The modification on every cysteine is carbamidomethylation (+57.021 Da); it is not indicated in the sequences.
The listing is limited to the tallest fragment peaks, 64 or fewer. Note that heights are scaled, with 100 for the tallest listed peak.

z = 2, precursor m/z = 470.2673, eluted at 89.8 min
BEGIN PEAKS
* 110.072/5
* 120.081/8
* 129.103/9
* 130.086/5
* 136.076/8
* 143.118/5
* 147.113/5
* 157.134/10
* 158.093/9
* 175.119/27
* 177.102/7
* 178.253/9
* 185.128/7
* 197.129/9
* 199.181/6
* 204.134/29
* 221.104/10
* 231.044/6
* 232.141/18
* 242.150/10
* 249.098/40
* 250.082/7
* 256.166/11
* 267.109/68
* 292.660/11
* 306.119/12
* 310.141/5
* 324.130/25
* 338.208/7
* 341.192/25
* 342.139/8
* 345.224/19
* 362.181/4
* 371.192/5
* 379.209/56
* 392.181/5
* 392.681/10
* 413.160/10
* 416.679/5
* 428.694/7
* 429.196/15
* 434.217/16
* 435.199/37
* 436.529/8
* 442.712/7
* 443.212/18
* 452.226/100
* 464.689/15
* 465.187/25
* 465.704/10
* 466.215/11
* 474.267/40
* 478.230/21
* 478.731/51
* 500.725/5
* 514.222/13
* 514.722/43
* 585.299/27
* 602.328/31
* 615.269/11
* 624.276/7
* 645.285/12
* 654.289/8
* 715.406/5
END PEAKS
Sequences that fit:
1) (-17.03)-QLLQELGR | almost certain, 99%
Modifications: cyclisation to pyroglutamate on the N-terminus
Elemental formula: C41H70N12O13
Monoisotopic mass: 938.5185 Da
Mass error: +1.6 ppm
Bond coverage: 6 of 7
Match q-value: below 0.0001
Neutral mass: 938.520 Da
Interpreted peaks:
BEGIN PEAKS
* 110.072/5 unassigned
* 120.081/8 unassigned
* 129.103/9 unassigned
* 130.086/5 unassigned
* 136.076/8 unassigned
* 143.118/5 unassigned
* 147.113/5 unassigned
* 157.134/10 unassigned
* 158.093/9 y1-NH3
* 175.119/27 y1
* 177.102/7 unassigned
* 178.253/9 unassigned
* 185.128/7 unassigned
* 197.129/9 a2
* 199.181/6 unassigned
* 204.134/29 unassigned
* 221.104/10 unassigned
* 231.044/6 unassigned
* 232.141/18 y2
* 242.150/10 unassigned
* 249.098/40 unassigned
* 250.082/7 unassigned
* 256.166/11 unassigned
* 267.109/68 unassigned
* 292.660/11 y5-H2O(2+)
* 306.119/12 unassigned
* 310.141/5 unassigned
* 324.130/25 unassigned
* 338.208/7 b3
* 341.192/25 unassigned
* 342.139/8 unassigned
* 345.224/19 y3
* 362.181/4 unassigned
* 371.192/5 unassigned
* 379.209/56 unassigned
* 392.181/5 unassigned
* 392.681/10 unassigned
* 413.160/10 unassigned
* 416.679/5 unassigned
* 428.694/7 unassigned
* 429.196/15 unassigned
* 434.217/16 unassigned
* 435.199/37 unassigned
* 436.529/8 unassigned
* 442.712/7 unassigned
* 443.212/18 unassigned
* 452.226/100 unassigned
* 464.689/15 unassigned
* 465.187/25 unassigned
* 465.704/10 unassigned
* 466.215/11 unassigned
* 474.267/40 y4
* 478.230/21 unassigned
* 478.731/51 unassigned
* 500.725/5 unassigned
* 514.222/13 unassigned
* 514.722/43 unassigned
* 585.299/27 y5-NH3
* 602.328/31 y5
* 615.269/11 unassigned
* 624.276/7 unassigned
* 645.285/12 unassigned
* 654.289/8 unassigned
* 715.406/5 y6
END PEAKS

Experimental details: The sample analysed here came from Moorella thermoacetica ATCC 39073. The digestion used trypsin. Note that the data were acquired on Orbitrap Fusion Lumos with HCD fragmentation.